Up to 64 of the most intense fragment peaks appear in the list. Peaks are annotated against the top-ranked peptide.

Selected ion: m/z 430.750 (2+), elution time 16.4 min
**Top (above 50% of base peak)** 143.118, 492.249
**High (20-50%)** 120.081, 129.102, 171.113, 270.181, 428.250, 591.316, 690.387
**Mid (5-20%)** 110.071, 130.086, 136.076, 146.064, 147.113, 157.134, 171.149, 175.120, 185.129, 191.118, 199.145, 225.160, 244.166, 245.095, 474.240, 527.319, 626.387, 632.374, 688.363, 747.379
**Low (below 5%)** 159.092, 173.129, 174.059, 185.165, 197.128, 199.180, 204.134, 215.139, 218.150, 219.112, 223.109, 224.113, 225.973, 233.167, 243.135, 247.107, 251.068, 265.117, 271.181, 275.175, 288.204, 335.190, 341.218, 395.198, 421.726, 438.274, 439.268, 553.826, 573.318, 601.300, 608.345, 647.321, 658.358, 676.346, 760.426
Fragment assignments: 147.113 [y1 +K]; 395.198 [y3 +M[Oxidation]T]; 492.249 [y4 +P]; 591.316 [y5 +V]; 690.387 [y6 +V]; 171.113 [b2 +GL]; 270.181 [b3 +V]; 129.102 [y1-H2O]; 130.086 [y1-NH3]; 428.250 [y4-CH4SO]; 474.240 [y4-H2O]; 527.319 [y5-CH4SO]; 626.387 [y6-CH4SO]; 143.118 [a2]; 171.149 [internal VV-CO]; 197.128 [internal VP]; 199.145 [internal VV]; 245.095 [internal PM[Oxidation]]
Possible peptides:
1) GLVVPM[Oxidation]TK (very strong, 99%)
Mods: oxidation on M6 | Molecular formula: C38H69N9O11S | Monoisotopic mass: 859.4837 Da | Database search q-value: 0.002 | Residues the ladder does not order: G1-L2, M6-T7

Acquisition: Sample species: Scophthalmus maximus. Conditions of this sample: material: liver lipid droplets; time: 48 hours post-injection; treatment: PBS injection (control). The proteins were cleaved with trypsin. Fragmentation by HCD; spectra measured on Q Exactive HF.